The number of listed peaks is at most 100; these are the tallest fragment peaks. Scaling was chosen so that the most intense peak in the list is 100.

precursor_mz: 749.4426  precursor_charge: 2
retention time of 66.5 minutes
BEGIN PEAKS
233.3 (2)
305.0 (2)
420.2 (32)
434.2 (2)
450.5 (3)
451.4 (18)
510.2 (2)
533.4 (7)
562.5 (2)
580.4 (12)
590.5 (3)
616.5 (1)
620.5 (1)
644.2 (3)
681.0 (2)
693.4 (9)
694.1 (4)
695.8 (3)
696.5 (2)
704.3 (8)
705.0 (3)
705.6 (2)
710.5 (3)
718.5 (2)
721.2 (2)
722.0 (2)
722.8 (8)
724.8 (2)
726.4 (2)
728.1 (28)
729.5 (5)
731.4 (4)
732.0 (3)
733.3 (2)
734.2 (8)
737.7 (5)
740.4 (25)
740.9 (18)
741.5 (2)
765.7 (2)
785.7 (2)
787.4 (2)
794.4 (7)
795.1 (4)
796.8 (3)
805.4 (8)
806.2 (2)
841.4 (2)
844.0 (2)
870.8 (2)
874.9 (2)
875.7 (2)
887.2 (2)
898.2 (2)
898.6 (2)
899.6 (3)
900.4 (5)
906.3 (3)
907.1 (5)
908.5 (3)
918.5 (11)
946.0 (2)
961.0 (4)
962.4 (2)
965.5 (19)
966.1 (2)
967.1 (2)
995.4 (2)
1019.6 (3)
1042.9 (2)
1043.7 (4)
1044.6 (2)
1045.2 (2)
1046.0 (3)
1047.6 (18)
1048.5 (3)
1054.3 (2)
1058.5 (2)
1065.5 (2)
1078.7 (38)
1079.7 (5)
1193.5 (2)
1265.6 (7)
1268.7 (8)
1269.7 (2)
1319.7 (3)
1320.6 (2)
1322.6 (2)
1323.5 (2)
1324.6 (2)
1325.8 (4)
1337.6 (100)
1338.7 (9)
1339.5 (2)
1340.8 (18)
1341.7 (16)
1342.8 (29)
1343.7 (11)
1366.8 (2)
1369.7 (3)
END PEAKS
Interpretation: (+304.21)-DLGNTLEK(+304.21), 99%
Formula: C53[13C]14H114N12[15N]4O21 | Calculated mass: 1496.8696 Da | Precursor error: +0.7 ppm | Matched intensity: 36% | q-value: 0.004 | Source protein: Isoform 2 of Core histone macro-H2A.1 (Macroh2a1, Q9QZQ8-1) | Location: 228-235 | Protein's organism: Mus musculus
Explained peaks:
420.2,b1
451.4,y1
533.4,b2
580.4,y2
590.5,b3
693.4,y3
704.3,b4
740.4,p-H2O++
787.4,b5-H2O
794.4,y4
805.4,b5
806.2,b5 13C
900.4,b6-H2O
908.5,y5
918.5,b6
965.5,y6
1019.6,a7
1047.6,b7
1048.5,b7 13C
1078.7,y7
1079.7,y7 13C

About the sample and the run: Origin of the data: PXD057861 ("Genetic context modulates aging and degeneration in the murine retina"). The origin of the sample is Mus musculus. Conditions of this sample: material: retina; mixed conditions: nine mouse strains at 4, 12 and 18 months, both sexes, plus pooled carrier channel. Enzymatic digestion was performed using trypsin. Instrument: Orbitrap Eclipse; fragmentation: CID. The fragment scans are low resolution (about ±0.5 m/z).